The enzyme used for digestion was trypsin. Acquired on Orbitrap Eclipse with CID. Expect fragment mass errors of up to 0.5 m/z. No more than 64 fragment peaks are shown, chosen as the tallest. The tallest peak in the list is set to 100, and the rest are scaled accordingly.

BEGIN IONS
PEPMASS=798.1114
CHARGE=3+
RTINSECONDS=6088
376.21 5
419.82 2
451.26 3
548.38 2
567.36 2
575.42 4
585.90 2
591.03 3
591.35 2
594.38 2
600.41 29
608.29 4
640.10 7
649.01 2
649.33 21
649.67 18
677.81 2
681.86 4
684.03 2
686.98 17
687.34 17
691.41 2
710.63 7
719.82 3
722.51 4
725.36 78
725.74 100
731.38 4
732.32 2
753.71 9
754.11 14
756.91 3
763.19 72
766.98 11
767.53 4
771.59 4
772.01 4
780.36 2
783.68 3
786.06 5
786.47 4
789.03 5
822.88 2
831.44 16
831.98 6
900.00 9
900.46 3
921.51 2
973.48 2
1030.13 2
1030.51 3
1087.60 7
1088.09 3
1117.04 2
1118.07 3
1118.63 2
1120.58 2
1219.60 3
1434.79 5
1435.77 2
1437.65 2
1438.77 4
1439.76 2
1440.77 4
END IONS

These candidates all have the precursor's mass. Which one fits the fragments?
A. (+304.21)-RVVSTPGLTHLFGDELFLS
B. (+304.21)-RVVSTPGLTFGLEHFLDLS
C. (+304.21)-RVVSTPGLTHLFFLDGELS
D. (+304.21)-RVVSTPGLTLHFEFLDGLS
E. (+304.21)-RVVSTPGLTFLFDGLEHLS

Best fit: B

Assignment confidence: 0.99
Ion assignments: {"b_9(2+)": 608.29, "y_11(2+)": 640.10, "b_15(3+)": 649.33, "b_10(2+)": 681.86, "b_16(3+) or y_12-H2O(2+)": 687.34, "b_11(2+)": 710.63, "y_13(2+)": 725.36, "b_17(3+)": 725.74, "y_6": 731.38, "y_6+i": 732.32, "b_18(3+)": 763.19, "b_12(2+)": 766.98, "b_13(2+)": 831.44, "b_14(2+)": 900.00, "y_9": 1030.51, "b_17(2+)": 1087.60}